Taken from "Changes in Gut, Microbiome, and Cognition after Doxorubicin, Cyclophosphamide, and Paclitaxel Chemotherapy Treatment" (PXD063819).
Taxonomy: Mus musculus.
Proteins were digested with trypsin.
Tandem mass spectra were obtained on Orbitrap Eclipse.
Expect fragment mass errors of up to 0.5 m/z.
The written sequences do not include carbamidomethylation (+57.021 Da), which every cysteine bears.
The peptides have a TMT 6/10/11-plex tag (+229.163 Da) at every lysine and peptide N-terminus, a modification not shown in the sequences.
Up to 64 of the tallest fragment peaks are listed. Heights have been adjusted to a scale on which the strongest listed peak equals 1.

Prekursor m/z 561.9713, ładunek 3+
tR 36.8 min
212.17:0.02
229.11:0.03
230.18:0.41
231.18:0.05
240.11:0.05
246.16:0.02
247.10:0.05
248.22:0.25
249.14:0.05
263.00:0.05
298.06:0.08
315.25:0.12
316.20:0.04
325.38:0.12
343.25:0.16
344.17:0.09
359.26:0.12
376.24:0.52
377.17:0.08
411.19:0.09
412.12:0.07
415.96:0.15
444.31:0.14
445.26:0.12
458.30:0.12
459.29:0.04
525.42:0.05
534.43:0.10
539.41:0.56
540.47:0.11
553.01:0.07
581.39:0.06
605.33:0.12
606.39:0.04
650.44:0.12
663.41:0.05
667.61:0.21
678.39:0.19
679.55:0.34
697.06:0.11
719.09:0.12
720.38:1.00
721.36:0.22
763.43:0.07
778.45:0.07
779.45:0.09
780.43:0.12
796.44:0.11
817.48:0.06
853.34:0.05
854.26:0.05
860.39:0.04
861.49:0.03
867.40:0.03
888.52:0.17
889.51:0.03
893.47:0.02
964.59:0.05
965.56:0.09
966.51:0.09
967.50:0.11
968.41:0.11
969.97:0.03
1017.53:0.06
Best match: EVFDPAEQYK (prob. 99%)
Chemical formula: C72[13C]8H120N14[15N]2O23; Backbone bonds with an ion: 9 of 9; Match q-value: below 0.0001; Observed mass: 1682.892 Da; Order not fixed by the main ion series: none
Fragment assignments:
ion	m/z
y1	376.24
y2	539.41
y4	796.44
y5	867.40
y6	964.59
y9²⁺	663.41
b1	359.26
b2	458.30
b3	605.33
b4	720.38
b5	817.48
b6	888.52
b7	1017.53
y3-NH3	650.44
y4-H2O	778.45
y4-NH3	779.45
y1+i	377.17
b2+i	459.29
b3+i	606.39
b4+i	721.36
b6+i	889.51